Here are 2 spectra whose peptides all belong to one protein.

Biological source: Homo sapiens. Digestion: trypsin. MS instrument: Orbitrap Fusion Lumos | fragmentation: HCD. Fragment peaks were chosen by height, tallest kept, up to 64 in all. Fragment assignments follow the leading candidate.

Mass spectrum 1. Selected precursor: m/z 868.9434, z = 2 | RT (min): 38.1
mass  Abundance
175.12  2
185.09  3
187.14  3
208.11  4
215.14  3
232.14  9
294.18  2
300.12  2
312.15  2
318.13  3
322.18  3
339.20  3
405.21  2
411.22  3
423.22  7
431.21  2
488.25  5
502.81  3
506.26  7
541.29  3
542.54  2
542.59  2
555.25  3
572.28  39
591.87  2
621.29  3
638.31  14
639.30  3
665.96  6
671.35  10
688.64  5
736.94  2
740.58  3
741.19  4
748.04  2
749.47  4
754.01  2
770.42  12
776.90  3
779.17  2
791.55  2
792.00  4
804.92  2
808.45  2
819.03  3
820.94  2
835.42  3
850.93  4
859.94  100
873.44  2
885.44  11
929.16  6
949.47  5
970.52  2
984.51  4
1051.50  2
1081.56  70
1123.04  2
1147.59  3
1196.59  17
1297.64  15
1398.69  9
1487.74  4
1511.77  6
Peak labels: 175.12 y1; 187.14 int LT-28; 208.11 b2-18; 215.14 int LT; 232.14 y2; 300.12 int TTD-18; 312.15 int DPV; 318.13 int TTD; 322.18 b3-17; 339.20 b3; 411.22 int PVDV; 423.22 b4-17; 431.21 int LTTD; 541.29 y10^2+; 555.25 y5-17; 572.28 y5; 638.31 b6-18; 639.30 b6-17; 671.35 y6; 770.42 y7; 804.92 y15^2+; 835.42 b8-17; 859.94 prec-18^2+; 885.44 y8; 949.47 b9-18; 984.51 y9; 1081.56 y10; 1147.59 b11-18; 1196.59 y11; 1297.64 y12; 1398.69 y13; 1487.74 b14-18; 1511.77 y14
Peptide: QPLTTDPVDVVPQDGR [99%]

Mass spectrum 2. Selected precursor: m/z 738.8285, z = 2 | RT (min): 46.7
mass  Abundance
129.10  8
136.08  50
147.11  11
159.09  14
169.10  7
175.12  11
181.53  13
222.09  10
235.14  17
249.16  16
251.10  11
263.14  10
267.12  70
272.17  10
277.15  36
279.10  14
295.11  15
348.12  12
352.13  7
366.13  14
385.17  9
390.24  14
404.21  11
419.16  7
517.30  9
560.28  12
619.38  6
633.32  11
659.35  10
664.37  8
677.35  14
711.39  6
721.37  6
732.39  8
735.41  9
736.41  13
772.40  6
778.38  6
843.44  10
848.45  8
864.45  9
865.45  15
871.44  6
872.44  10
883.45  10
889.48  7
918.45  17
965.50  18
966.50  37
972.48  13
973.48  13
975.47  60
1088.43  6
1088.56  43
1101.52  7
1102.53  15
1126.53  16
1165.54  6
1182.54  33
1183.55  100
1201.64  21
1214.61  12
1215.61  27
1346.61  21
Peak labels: 129.10 y1-18; 136.08 immonium Y; 147.11 y1; 267.12 a2; 295.11 b2; 352.13 b3; 404.21 y4; 517.30 y5; 664.37 y6; 735.41 y7; 864.45 y8; 965.50 y9; 1182.54 y11
Peptide: MYGC[+57.0215]TEAFLADAK [99%]

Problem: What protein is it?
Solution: MYND-type zinc finger-containing chromatin reader ZMYND8 (ZMYND8, Q9ULU4).

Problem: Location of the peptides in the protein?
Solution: QPLTTDPVDVVPQDGR (71-86), MYGCTEAFLADAK (206-218).

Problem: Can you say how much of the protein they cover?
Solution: Coverage by residue: 29 of 1186 (2%).